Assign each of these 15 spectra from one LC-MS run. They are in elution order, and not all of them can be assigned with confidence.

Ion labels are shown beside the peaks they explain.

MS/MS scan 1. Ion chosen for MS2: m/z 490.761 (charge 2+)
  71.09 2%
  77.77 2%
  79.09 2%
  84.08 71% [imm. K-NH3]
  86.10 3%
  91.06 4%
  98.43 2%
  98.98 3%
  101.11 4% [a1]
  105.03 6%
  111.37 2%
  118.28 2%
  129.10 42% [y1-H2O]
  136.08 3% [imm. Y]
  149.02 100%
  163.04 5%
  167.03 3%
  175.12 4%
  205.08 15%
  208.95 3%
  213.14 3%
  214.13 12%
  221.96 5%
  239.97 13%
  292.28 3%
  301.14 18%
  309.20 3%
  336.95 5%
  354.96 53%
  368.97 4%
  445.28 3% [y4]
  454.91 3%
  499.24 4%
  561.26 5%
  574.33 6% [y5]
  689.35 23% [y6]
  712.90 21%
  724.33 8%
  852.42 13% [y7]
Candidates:
  KYDEAARK - fairly confident
Formula: C42H69N13O14 | Precursor neutral mass: 979.507 Da

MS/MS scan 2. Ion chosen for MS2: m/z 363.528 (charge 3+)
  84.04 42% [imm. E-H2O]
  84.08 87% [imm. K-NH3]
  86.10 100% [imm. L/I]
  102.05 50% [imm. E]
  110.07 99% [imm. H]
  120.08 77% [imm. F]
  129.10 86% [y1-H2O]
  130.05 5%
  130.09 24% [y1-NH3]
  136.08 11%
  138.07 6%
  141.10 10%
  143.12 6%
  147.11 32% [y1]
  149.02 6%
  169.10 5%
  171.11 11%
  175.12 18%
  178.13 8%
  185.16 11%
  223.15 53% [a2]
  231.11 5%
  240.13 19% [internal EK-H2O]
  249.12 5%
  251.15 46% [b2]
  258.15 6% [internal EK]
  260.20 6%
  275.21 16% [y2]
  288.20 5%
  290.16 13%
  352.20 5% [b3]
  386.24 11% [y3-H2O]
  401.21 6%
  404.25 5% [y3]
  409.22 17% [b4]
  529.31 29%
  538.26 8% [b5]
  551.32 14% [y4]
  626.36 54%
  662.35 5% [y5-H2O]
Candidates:
  HITGEFEKK - confident
Formula: C49H77N13O15 | Precursor neutral mass: 1087.562 Da

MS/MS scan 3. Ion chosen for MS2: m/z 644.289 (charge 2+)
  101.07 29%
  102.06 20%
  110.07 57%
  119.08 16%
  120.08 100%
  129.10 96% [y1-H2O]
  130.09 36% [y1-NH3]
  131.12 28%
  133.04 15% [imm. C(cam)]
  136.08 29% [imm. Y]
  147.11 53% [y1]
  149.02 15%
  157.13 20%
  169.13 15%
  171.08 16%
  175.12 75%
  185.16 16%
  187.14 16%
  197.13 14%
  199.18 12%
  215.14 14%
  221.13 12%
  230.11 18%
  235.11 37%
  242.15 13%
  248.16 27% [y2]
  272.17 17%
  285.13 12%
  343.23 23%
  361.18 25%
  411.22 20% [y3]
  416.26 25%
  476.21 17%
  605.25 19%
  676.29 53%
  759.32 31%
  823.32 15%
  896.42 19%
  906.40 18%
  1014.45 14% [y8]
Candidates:
  IC(cam)TDC(cam)NIYTK - fairly confident
Formula: C53H86N14O19S2 | Precursor neutral mass: 1286.563 Da
Another precursor seems to contribute: ESTFM(ox)AEDADR (2+), giving 175.12 y1, 361.18 y3, 476.21 y4, 605.25 y5, 676.29 y6, 823.32 y7

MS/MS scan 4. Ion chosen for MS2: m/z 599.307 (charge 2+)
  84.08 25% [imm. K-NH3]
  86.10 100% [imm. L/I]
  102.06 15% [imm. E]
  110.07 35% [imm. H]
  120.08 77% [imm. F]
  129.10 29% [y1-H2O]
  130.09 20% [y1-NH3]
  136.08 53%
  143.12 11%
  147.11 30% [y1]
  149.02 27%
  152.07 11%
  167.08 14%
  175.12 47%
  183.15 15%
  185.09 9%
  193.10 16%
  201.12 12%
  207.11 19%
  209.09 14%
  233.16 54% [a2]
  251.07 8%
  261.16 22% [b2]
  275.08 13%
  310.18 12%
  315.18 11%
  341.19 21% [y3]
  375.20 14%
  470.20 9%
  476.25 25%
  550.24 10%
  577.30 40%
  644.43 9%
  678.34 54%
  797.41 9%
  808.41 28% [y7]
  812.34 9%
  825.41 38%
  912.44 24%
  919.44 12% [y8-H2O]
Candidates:
  IFEPLPC(cam)HGK - fairly confident
Formula: C55H84N14O14S | Precursor neutral mass: 1196.599 Da

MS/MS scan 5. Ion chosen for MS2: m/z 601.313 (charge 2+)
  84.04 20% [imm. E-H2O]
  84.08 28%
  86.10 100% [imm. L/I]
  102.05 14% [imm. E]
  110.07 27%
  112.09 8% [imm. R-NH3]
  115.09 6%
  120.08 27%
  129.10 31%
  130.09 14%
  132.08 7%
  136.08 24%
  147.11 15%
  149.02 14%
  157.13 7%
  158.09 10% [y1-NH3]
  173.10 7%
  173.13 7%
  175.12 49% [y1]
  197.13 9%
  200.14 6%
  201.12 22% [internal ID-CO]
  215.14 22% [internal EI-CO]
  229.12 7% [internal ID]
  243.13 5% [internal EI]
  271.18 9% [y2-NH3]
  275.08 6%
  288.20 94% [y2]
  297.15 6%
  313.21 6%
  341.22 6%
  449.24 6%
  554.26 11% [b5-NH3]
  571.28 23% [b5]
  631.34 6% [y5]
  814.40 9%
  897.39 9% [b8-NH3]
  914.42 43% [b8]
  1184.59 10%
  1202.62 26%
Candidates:
  RGEIDVEDLR - fairly confident
Formula: C49H84N16O19 | Precursor neutral mass: 1200.611 Da

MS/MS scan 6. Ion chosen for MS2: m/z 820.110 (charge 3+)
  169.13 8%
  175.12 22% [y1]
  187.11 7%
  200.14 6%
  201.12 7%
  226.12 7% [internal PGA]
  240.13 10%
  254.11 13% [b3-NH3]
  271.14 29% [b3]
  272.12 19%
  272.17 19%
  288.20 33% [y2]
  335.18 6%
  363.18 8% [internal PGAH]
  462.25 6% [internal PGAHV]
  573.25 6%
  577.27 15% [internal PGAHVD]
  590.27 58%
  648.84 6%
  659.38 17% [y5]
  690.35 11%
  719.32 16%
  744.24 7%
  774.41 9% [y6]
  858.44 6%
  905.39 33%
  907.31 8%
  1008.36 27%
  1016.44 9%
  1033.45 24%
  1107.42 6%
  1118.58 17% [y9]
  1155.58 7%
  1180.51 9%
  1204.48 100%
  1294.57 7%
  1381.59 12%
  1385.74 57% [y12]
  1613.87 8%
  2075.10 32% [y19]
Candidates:
  GVNLPGAHVDLPAVSEKDKQDLR - fairly confident
Formula: C106H176N32O35 | Precursor neutral mass: 2457.308 Da
Another precursor seems to contribute: GTVSNFQWEPC(cam)GTR (2+), giving 590.27 y5, 719.32 y6, 905.39 y7, 1033.45 y8, 1180.51 y9, 1294.57 y10, 1381.59 y11

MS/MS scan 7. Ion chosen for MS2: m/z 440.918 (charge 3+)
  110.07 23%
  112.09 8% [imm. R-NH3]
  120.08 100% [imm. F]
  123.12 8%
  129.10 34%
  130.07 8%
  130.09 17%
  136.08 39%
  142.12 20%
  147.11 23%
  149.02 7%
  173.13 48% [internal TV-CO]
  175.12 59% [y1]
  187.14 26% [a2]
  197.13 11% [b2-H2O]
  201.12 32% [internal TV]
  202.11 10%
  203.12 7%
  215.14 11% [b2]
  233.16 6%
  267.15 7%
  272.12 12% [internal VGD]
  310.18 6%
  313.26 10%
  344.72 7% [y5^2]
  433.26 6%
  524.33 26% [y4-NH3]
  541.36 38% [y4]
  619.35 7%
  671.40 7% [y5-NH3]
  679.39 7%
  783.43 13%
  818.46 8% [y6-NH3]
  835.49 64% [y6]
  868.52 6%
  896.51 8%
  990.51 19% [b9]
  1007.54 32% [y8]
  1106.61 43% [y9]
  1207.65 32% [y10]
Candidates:
  ITVGDFFPLRR - confident
Formula: C62H97N17O15 | Precursor neutral mass: 1319.732 Da

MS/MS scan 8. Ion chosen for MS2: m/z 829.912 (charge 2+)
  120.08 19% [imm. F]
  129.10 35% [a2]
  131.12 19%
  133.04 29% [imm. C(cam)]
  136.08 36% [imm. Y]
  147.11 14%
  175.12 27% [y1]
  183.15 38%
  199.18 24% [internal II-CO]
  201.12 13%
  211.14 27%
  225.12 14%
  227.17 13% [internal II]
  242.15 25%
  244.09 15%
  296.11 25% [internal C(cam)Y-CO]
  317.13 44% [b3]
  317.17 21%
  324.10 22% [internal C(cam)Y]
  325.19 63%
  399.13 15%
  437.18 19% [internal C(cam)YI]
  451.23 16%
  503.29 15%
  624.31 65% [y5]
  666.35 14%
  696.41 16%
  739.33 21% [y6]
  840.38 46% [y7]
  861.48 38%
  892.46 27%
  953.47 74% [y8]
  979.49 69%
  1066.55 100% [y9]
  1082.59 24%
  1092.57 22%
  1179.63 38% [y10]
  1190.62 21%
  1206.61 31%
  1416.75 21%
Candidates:
  GVC(cam)YIILTDSQFSR - confident
Formula: C73H115N19O23S | Precursor neutral mass: 1657.809 Da
Another precursor seems to contribute: IQPLNISGFNADQLK (2+), giving 147.11 y1, 242.15 b2, 503.29 y4, 892.46 y8, 979.49 y9, 1092.57 y10, 1206.61 y11, 1416.75 y13

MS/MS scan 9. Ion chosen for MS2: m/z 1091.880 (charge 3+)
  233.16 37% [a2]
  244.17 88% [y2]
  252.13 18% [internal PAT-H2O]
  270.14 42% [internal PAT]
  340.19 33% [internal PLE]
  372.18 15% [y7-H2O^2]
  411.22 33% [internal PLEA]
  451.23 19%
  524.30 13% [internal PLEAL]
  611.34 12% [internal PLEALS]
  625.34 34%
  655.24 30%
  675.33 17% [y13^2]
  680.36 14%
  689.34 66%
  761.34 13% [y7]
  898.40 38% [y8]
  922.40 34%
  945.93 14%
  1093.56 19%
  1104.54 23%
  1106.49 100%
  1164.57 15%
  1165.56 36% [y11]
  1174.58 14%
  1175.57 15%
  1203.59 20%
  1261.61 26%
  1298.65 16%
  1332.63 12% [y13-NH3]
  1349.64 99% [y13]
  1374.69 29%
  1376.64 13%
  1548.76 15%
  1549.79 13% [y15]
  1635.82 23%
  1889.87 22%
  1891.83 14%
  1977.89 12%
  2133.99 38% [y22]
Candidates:
  FIPATPLEALSPQTGSGGSLPSPAVHNSSNDPK - tentative
Precursor neutral mass: 3272.618 Da

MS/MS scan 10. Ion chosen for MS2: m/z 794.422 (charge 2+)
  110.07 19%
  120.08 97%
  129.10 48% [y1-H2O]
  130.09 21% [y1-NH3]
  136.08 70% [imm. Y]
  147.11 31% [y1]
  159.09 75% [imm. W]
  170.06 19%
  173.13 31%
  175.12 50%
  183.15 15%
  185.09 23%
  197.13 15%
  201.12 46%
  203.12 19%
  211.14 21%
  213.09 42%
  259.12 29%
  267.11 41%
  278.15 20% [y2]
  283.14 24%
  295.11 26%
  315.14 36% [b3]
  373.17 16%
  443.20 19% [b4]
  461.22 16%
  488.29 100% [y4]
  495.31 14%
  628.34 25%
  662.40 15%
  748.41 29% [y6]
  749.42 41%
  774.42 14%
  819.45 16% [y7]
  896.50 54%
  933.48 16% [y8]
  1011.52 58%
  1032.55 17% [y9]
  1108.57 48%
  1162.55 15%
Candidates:
  AGWQIVNAPYPLMK - confident
Formula: C75H114N18O18S | Precursor neutral mass: 1586.829 Da

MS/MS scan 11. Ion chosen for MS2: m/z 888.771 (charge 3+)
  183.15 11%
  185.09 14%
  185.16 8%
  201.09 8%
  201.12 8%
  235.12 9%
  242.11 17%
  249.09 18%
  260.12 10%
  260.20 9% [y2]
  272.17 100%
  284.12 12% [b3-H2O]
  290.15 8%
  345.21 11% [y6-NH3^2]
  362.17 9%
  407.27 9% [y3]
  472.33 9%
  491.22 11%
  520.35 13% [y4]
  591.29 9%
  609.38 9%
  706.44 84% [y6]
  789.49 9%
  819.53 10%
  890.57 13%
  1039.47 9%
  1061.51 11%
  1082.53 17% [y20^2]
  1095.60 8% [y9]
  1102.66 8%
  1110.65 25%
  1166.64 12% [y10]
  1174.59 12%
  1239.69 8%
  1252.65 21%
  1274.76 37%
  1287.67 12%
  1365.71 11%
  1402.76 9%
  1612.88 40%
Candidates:
  ATEAAGSGHPTSC(cam)ASLAEIM(ox)SVLFLK - fairly confident
Formula: C114H186N30O39S2 | Precursor neutral mass: 2663.291 Da

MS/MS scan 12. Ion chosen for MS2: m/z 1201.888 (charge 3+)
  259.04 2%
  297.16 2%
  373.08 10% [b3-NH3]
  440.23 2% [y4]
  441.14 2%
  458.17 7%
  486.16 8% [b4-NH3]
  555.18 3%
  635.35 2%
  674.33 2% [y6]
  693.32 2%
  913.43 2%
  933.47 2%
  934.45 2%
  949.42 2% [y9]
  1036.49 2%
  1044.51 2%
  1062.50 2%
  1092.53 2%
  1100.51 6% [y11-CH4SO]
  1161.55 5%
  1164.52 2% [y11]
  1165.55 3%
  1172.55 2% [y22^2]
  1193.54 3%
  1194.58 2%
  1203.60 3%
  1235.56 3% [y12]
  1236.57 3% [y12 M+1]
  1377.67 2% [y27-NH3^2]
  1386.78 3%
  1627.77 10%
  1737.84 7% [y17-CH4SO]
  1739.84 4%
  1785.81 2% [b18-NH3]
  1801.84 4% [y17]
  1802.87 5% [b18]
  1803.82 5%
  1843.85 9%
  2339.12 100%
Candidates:
  C(cam)DNLSADGASVIGLQMGLPQNQVASQAGM(ox)SFGAHR - tentative
Precursor neutral mass: 3602.642 Da

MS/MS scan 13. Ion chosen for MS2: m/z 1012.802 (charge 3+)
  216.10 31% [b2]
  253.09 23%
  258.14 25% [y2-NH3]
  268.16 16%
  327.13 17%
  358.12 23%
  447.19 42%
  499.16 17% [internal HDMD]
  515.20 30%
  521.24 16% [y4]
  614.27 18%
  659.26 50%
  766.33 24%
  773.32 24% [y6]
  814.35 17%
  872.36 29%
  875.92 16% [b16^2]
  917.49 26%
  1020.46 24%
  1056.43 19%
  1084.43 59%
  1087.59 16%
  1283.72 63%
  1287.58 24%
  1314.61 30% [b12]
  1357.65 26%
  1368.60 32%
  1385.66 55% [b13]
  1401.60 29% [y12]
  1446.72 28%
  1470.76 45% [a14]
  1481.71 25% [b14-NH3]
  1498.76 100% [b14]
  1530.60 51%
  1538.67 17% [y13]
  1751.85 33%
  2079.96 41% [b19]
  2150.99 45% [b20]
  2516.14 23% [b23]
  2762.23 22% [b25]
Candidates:
  SQLEAERDNLASALHDAEEALHDMDQK - fairly confident
Formula: C124H198N38O49S | Precursor neutral mass: 3035.384 Da

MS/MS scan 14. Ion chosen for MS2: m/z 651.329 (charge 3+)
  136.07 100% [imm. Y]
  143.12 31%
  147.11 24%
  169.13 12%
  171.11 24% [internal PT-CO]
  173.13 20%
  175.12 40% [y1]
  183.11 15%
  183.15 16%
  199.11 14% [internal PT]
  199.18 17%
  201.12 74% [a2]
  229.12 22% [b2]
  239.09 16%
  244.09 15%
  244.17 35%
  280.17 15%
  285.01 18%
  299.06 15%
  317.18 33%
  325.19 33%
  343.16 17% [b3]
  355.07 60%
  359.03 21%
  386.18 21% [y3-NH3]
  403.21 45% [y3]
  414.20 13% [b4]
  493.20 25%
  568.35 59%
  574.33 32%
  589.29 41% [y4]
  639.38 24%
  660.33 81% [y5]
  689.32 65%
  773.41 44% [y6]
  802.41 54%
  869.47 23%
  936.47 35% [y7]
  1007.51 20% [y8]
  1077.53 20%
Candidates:
  DLNAAPTVYAYLAWPMR - confident
Formula: C91H134N22O24S | Precursor neutral mass: 1950.965 Da

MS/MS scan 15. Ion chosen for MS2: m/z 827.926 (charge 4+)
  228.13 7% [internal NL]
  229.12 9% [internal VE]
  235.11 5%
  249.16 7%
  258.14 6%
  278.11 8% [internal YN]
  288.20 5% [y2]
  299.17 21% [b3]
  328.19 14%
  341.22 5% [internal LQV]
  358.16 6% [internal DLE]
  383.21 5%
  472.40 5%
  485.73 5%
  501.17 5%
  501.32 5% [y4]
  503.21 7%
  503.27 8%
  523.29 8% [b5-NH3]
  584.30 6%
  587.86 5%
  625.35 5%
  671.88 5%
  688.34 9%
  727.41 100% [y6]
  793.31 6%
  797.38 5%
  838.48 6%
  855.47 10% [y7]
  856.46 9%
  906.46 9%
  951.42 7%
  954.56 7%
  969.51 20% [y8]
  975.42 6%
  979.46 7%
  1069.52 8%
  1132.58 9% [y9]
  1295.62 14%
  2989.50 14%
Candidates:
  LANLQVAFQLAHDVEGIDLEYNQPENVLR - fairly confident
Formula: C147H230N40O47 | Precursor neutral mass: 3307.675 Da

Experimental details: This one is from Schistosoma mansoni. Adult worms perfused from mice at 45 days, fixed in RNAlater, microdissected; sonicated, RapiGest denaturation, reduction/alkylation, trypsin digestion; nano-LC-MS/MS DDA on Q Exactive HF, Orbitrap Fusion (CID/HCD) or Q Exactive (geLC). Sample details: material: male posterior third (back end); time: adult, 45 days after mouse infection; sex: male. Peptides were produced with trypsin as the protease.